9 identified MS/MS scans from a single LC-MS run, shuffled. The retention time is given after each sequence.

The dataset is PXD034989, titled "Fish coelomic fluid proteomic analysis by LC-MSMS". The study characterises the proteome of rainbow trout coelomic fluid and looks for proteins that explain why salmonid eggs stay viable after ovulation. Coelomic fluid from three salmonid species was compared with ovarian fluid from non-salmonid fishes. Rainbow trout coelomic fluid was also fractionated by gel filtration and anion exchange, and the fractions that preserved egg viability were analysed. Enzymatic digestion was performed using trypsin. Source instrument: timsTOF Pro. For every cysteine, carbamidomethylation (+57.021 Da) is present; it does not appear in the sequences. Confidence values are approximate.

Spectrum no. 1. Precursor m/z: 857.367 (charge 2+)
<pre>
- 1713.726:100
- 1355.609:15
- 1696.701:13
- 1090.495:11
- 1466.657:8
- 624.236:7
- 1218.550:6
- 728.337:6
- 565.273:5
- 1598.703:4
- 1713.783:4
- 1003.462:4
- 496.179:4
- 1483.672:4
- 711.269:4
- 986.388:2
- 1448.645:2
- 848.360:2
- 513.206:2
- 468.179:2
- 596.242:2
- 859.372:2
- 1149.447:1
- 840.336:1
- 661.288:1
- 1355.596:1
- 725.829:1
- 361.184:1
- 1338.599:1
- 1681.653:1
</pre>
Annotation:
y3+	361.184
b4+	496.179
y5+	565.273
a5+	596.242
b5+	624.236
b6+	711.269
y6+	728.337
b7-H2O+	840.336
parent-H2O++	848.360
b8+	986.388
y8+	1003.462
y9+	1090.495
b9+	1149.447
y10+	1218.550
y11-NH3+	1338.599
y11+	1355.609
y12-NH3+	1466.657
y12+	1483.672
y13+	1598.703
parent+	1713.726
Candidate peptides: {"DDQHQSFQYGFGER": "confident, 99%"}
RT (min): 40.0

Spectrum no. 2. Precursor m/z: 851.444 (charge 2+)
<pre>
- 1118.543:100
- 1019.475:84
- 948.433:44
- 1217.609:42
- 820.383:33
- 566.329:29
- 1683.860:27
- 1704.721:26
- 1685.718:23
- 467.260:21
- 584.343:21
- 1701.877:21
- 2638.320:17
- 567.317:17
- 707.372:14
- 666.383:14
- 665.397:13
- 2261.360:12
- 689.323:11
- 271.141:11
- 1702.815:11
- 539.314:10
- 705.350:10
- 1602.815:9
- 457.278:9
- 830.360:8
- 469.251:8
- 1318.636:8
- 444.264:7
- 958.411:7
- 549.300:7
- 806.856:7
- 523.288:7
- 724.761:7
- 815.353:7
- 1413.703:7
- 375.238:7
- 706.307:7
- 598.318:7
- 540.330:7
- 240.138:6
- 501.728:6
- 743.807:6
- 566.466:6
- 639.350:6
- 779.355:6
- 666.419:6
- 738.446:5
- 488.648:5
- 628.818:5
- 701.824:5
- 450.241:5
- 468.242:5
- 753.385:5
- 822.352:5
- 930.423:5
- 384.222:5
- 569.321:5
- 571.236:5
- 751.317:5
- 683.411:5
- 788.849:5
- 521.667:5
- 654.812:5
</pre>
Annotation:
b3+	271.141
y3+	375.238
b4+	384.222
b5-H2O+	467.260
b5-NH3+	468.242
y9-NH3++	501.728
b6-H2O+	566.329
b6-NH3+	567.317
b6+	584.343
b7-H2O+	665.397
b7-NH3+	666.383
b7+	683.411
y6+	705.350
y13-H2O++	707.372
y7+	820.383
y8-H2O+	930.423
y8+	948.433
y9+	1019.475
y10+	1118.543
y11+	1217.609
y12+	1318.636
y15+	1602.815
parent+	1701.877
Candidate peptides: {"VGNLTVVAQDSENLSR": "confident, 99%"}
RT (min): 51.4

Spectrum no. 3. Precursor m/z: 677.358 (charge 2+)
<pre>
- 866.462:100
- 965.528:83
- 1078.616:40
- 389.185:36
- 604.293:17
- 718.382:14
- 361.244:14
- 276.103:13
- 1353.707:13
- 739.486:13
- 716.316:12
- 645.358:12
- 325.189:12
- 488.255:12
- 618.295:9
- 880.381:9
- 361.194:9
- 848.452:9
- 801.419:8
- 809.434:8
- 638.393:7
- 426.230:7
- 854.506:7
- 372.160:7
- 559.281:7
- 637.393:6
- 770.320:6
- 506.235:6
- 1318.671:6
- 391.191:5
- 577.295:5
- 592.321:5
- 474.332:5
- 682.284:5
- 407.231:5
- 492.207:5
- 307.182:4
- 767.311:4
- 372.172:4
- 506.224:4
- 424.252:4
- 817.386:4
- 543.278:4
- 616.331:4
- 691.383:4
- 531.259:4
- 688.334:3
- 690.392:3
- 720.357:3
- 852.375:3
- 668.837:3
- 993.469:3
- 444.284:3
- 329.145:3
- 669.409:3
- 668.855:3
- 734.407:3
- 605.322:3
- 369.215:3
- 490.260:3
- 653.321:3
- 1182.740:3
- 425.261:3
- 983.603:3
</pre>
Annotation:
b2+	276.103
b3-CH4SO+	325.189
VGGD internal	329.145
a3+	361.194
y3+	361.244
b3-NH3+	372.160
b3+	389.185
b4-CH4SO+	424.252
y4+	474.332
b4+	488.255
y5+	637.393
parent-CH4SO++	645.358
b7-CH4SO+	653.321
parent-NH3++	668.837
y6-H2O+	734.407
y7+	809.434
y8-H2O+	848.452
y8+	866.462
b8+	880.381
y9+	965.528
b9+	993.469
y10+	1078.616
parent+	1353.707
Candidate peptides: {"M[Oxidation]QIVGGDYILTK": "confident, 99%"}
RT (min): 53.6

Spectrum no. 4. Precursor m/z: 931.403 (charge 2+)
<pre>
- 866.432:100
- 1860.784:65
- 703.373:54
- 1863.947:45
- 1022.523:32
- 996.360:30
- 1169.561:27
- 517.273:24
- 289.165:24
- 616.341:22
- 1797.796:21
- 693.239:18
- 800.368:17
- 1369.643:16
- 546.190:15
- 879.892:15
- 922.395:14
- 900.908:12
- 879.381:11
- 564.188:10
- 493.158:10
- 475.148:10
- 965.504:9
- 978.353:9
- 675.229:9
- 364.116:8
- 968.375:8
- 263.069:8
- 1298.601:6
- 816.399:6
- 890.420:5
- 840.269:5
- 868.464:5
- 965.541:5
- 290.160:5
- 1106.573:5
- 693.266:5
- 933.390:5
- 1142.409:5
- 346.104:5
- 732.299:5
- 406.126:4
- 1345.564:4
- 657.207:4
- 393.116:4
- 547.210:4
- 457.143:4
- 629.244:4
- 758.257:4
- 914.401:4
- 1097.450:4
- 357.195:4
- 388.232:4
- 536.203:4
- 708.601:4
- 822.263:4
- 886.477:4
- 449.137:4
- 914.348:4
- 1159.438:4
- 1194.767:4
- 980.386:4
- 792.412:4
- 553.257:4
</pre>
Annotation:
b2+	263.069
y2+	289.165
b3-H2O+	346.104
b3+	364.116
y3+	388.232
b4-H2O+	475.148
b4+	493.158
y4+	517.273
a5+	536.203
b5-H2O+	546.190
b5+	564.188
y5+	616.341
b6-CH4SO+	629.244
b6-H2O+	675.229
b6+	693.239
y6+	703.373
y14++	800.368
b7-H2O+	822.263
b7+	840.269
y7+	866.432
parent-H2O++	922.395
y8+	965.504
a9+	968.375
b9-H2O+	978.353
b9+	996.360
y9+	1022.523
b10+	1159.438
y10+	1169.561
y11+	1298.601
y12+	1369.643
Candidate peptides: {"DM[Oxidation]TEAEM[Oxidation]GVYSVEVNR": "confident, 99%"}
RT (min): 45.3

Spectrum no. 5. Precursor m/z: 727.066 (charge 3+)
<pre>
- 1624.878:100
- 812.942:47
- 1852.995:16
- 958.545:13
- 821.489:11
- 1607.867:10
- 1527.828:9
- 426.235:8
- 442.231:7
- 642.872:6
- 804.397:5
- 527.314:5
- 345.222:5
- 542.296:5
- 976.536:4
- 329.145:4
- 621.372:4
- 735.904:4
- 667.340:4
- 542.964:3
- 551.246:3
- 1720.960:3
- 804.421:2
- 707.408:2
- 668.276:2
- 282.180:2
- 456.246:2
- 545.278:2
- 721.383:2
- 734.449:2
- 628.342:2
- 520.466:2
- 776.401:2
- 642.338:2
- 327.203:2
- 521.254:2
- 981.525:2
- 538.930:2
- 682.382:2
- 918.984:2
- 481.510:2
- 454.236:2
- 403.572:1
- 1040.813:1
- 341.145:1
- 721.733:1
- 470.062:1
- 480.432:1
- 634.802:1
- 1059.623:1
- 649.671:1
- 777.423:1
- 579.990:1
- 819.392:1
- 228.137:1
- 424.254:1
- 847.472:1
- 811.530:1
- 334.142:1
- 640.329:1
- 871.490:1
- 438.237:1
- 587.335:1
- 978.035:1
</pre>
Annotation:
b2+	228.137
b3+	327.203
NVD internal	329.145
PGGE internal	341.145
y3+	345.222
b4+	442.231
ELNV internal	456.246
y5+	621.372
y11++	642.872
y12++	707.408
parent-NH3+++	721.383
y6+	734.449
y13++	735.904
y15-NH3++	804.421
y15++	812.942
y7+	821.489
y8+	958.545
y18++	976.536
y14+	1527.828
y15-NH3+	1607.867
y15+	1624.878
y16-NH3+	1720.960
y17+	1852.995
Candidate peptides: {"LNVDLPGGELNVHSLYLLGR": "confident, 99%"}
RT (min): 85.7

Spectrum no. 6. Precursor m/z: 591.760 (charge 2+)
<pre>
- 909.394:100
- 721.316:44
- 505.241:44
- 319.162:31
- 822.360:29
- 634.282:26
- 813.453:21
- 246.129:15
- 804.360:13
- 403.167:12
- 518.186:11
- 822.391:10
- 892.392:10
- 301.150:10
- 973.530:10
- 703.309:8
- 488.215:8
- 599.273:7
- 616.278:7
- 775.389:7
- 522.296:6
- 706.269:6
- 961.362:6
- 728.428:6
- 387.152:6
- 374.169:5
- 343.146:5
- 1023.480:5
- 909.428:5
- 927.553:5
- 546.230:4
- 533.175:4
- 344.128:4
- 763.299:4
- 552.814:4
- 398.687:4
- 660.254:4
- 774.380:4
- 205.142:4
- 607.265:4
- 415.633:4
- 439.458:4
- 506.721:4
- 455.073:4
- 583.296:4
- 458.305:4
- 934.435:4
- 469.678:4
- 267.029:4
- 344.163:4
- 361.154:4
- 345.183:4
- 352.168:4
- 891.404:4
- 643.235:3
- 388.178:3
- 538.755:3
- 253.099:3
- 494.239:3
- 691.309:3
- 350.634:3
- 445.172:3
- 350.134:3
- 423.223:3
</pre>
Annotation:
a2+	246.129
y3-H2O+	301.150
y3+	319.162
b3-H2O+	343.146
b3+	361.154
y7-NH3++	403.167
y4-NH3+	488.215
y4+	505.241
SEWD internal	518.186
y5-H2O+	616.278
y5+	634.282
y6-H2O+	703.309
y6+	721.316
y7-H2O+	804.360
y7+	822.360
y8+	909.394
b8-H2O+	961.362
Candidate peptides: {"CLSTSEWDGK": "confident, 99%"}
RT (min): 28.4

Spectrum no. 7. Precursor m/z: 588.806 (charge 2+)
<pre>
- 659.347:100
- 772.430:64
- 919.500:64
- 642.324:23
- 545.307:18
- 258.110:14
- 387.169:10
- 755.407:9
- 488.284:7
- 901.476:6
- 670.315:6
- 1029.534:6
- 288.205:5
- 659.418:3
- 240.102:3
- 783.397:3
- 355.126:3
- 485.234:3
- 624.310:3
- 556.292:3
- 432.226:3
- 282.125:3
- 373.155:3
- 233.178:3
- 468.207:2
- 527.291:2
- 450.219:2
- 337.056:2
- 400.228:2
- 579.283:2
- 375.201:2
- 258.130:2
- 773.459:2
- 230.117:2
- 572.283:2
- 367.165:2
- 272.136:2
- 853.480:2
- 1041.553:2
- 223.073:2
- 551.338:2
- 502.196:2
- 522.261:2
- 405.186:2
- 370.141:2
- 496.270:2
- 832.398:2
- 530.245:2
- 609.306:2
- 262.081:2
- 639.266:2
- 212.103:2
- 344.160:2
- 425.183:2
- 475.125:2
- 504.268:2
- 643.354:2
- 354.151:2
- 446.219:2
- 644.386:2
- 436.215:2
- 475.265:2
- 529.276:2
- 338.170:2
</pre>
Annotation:
a2+	230.117
b2-H2O+	240.102
b2+	258.110
y2+	288.205
FIN internal	375.201
b3-H2O+	387.169
FING internal	432.226
y4+	488.284
y5-H2O+	527.291
y5+	545.307
y6-NH3+	642.324
y6+	659.347
y7-NH3+	755.407
y7+	772.430
y8-H2O+	901.476
y8+	919.500
y9-H2O+	1029.534
Candidate peptides: {"EQFINGAEIR": "confident, 99%"}
RT (min): 40.8

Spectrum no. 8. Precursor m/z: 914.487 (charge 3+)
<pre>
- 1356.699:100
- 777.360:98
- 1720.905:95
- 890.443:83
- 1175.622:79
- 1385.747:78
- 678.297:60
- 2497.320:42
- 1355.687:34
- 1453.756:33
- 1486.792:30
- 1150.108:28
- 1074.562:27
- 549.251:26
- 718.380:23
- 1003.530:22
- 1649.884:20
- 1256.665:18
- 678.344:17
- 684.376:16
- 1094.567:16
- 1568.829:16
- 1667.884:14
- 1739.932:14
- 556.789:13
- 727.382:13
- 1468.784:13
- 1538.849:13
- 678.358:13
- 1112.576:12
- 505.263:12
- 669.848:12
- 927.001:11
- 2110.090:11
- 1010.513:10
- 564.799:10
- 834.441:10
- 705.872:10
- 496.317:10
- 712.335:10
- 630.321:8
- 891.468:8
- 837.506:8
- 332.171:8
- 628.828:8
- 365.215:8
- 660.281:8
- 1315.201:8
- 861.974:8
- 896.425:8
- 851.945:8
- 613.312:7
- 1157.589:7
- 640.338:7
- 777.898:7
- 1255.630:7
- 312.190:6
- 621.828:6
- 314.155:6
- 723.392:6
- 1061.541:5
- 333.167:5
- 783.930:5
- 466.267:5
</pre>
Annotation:
TPL internal	312.190
b3-H2O+	314.155
b9++	505.263
y5+	549.251
y6-H2O+	660.281
b12-H2O++	669.848
y6+	678.297
y13-H2O++	684.376
b13-H2O++	718.380
b13++	727.382
y7+	777.360
b14++	783.930
b15++	834.441
y8+	890.443
y9+	1003.530
y10+	1074.562
y11-H2O+	1157.589
y11+	1175.622
b11+	1255.630
b12+	1356.699
y13+	1385.747
b13+	1453.756
y14-H2O+	1468.784
y14+	1486.792
y15-NH3+	1568.829
b15-H2O+	1649.884
b15+	1667.884
b16-H2O+	1720.905
y19-NH3+	2110.090
y23+	2497.320
Candidate peptides: {"IMSLAVEHQFVTPLTALLVESEDAK": "confident, 99%"}
RT (min): 95.8

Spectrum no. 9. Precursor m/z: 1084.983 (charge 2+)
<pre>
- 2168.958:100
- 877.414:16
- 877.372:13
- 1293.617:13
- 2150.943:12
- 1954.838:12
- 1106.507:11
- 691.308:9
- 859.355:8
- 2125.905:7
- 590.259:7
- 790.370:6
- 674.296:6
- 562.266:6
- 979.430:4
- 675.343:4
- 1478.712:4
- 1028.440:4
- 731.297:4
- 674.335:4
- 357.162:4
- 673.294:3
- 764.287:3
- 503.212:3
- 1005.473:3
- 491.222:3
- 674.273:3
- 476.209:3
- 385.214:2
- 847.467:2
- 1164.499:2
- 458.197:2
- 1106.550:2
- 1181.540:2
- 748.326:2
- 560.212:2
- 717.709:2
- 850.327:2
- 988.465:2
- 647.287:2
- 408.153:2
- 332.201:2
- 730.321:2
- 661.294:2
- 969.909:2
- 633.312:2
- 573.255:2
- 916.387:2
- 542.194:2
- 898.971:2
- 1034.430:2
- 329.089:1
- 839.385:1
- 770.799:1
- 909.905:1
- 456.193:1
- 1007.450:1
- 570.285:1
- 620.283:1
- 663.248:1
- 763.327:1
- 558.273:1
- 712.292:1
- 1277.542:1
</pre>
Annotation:
b3-H2O+	357.162
b4+	476.209
y4+	491.222
y5+	562.266
b5+	590.259
b6-H2O+	673.294
b6-NH3+	674.273
y6+	675.343
b6+	691.308
b7-H2O+	730.321
b7-NH3+	731.297
b7+	748.326
y7+	790.370
b8-H2O+	859.355
b8+	877.372
y8+	877.414
y9+	1005.473
y18++	1028.440
y10+	1106.507
b10+	1164.499
y17+	1954.838
parent+	2168.958
Candidate peptides: {"ITCTNTGEWTQSDLACSPK": "confident, 99%"}
RT (min): 48.5